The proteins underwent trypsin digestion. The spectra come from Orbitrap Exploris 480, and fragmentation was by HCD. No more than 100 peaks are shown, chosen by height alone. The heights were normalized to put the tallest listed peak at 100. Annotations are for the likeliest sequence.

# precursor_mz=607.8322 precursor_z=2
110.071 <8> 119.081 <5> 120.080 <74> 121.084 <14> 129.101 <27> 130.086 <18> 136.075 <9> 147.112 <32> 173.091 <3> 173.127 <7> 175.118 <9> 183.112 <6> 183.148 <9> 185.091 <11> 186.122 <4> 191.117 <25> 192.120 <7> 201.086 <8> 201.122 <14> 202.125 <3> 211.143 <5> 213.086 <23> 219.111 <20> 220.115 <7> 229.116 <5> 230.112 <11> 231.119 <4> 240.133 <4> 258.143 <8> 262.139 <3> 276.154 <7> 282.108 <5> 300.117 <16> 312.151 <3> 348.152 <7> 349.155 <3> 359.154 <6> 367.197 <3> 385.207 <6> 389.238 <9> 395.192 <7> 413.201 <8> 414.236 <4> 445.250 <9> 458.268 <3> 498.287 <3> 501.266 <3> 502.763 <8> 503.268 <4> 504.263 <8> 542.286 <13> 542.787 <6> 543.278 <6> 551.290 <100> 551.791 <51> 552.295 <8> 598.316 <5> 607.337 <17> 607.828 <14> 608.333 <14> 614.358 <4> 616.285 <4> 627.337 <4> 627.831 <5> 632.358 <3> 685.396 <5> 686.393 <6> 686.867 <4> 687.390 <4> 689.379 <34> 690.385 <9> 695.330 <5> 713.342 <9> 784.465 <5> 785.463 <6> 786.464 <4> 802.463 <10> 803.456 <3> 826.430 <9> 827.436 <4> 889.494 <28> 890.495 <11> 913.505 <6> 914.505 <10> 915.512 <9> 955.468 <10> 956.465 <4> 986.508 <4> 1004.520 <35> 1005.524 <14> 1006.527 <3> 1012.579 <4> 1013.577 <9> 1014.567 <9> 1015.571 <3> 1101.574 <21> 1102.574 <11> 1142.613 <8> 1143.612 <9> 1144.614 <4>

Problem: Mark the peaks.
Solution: 551.29 = y10++; 551.79 = y10++ 13C; 1004.52 = y9; 689.38 = y6; 147.11 = y1; 889.49 = y8; 129.10 = y1-H2O; 213.09 = internal PD; 1101.57 = y10; 130.09 = y1-NH3; 300.12 = internal PDS; 608.33 = precursor++ 13C; 1005.52 = y9 13C; 201.12 = internal SI; 607.83 = precursor++; 542.29 = y10-H2O++; 890.50 = y8 13C; 185.09 = internal PD-CO; 1102.57 = y10 13C; 802.46 = y7; 183.15 = a2; 690.39 = y6 13C; 826.43 = b8; 445.25 = y8++; 389.24 = y3; 504.26 = y4; 258.14 = y2-H2O; 552.30 = y10++ 13C2; 413.20 = b4; 502.76 = y9++; 395.19 = b4-H2O; 276.15 = y2; 173.13 = internal SI-CO; 385.21 = a4; 183.11 = internal SI-H2O; 542.79 = y10-H2O++ 13C; 229.12 = internal DI; 282.11 = internal PDS-H2O; 211.14 = b2; 598.32 = internal PDSIGK; 986.51 = y9-H2O; 186.12 = internal GK; 503.27 = y9++ 13C; 827.44 = b8 13C; 1006.53 = y9 13C2; 202.13 = internal SI 13C; 632.36 = y5

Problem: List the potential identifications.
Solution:
* IPDSIGKDIEK (confidence 99%)

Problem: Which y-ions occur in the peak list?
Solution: y1, y2, y3, y4, y5, y6, y7, y8, y9 and y10.

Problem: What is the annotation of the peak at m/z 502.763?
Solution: The peak at m/z 502.763 comes from y9++, that is, the last 9 residues (DSIGKDIEK), charge 2+.

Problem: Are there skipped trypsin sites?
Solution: 1, on the C-terminal side of K7.